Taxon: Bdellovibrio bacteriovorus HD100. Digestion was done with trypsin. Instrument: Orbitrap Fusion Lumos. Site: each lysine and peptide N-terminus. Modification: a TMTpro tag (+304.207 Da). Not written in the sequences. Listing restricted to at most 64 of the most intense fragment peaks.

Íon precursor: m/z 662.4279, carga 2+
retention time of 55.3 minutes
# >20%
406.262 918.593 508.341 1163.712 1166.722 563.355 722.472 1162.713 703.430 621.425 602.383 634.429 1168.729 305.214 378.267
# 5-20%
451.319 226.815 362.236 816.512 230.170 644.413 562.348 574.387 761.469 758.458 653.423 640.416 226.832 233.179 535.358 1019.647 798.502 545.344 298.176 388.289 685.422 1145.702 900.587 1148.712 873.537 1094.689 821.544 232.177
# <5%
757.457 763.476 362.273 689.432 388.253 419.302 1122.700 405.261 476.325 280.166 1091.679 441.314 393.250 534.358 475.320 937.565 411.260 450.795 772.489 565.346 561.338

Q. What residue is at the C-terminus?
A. K = lysine.

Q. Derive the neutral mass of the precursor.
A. Neutral mass: 1322.841 Da; formula: (m/z − 1.00728) × 2.

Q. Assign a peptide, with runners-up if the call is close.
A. TPVTIGK, 0.99

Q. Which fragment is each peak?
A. 280.166 [int PVT-H2O]; 298.176 [int PVT]; 305.214 [cleaved tag]; 378.267 [a1]; 406.262 [b1]; 411.260 [int PVTI]; 450.795 [y6-H2O^2+]; 451.319 [y1]; 475.320 [a2]; 508.341 [y2]; 574.387 [a3]; 602.383 [b3]; 621.425 [y3]; 653.423 [p-H2O^2+]; 685.422 [b4-H2O]; 703.430 [b4]; 722.472 [y4]; 798.502 [b5-H2O]; 816.512 [b5]; 821.544 [y5]; 873.537 [b6]; 900.587 [y6-H2O]; 918.593 [y6]

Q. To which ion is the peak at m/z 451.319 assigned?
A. What appears at m/z 451.319 is y1, namely the last residue (K), charge 1+.

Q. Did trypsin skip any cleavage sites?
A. It has none.